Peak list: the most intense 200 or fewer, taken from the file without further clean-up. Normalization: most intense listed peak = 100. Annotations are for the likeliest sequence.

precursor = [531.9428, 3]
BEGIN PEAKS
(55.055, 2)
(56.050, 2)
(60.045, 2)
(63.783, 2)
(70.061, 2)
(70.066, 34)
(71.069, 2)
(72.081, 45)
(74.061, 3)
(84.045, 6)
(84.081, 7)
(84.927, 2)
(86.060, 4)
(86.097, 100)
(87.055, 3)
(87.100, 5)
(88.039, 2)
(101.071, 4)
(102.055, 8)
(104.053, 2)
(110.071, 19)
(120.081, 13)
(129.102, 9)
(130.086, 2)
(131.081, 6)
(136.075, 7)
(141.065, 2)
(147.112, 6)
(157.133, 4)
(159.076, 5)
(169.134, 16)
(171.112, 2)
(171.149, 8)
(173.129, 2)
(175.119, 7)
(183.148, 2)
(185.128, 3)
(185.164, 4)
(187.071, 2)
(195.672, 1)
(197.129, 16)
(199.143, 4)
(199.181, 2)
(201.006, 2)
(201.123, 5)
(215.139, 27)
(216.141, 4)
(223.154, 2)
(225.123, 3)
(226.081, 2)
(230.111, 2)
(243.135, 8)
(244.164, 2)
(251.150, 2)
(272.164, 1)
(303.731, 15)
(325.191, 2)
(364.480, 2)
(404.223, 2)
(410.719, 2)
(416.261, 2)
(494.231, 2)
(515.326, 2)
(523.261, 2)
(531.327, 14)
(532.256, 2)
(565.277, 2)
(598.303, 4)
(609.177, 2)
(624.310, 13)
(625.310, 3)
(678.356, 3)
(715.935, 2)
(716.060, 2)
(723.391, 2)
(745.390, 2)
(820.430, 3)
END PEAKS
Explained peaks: y1 (147.11) | y1++ (74.06) | y2 (244.16) | b2 (185.13) | b3 (272.16) | b8 (820.43) | y1-H2O (129.10) | y1-NH3 (130.09) | y11-H2O++ (624.31) | a2 (157.13) | int. AS-CO (131.08) | int. AS-H2O (141.07) | int. AS (159.08) | int. VT-CO (173.13) | int. VT (201.12) | imm S (60.05) | imm P (70.07) | imm V (72.08) | imm Q-NH3 (84.05) | imm K-NH3 (84.08) | imm L/I (86.10) | imm N (87.06) | imm D (88.04) | imm Q (101.07) | imm Y (136.08) | imm P iso1 (71.07) | imm L/I iso1 (87.10)
Best match: IASGYQVTNTTVDPK
Conf.: less likely
Next best: none
Precursor neutral mass: 1592.807 Da

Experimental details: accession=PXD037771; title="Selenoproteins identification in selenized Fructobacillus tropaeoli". The origin of the sample is Fructobacillus tropaeoli. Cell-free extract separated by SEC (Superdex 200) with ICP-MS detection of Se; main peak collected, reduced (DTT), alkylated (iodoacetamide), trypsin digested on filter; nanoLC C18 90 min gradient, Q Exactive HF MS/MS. Sample details: strain: CRL 2034; material: cell-free extract; medium: MRSf; time: 24 h growth; extract: size-exclusion chromatography selenium peak fraction, trypsin digest. Protease used: trypsin. Measured on Q Exactive HF (HCD).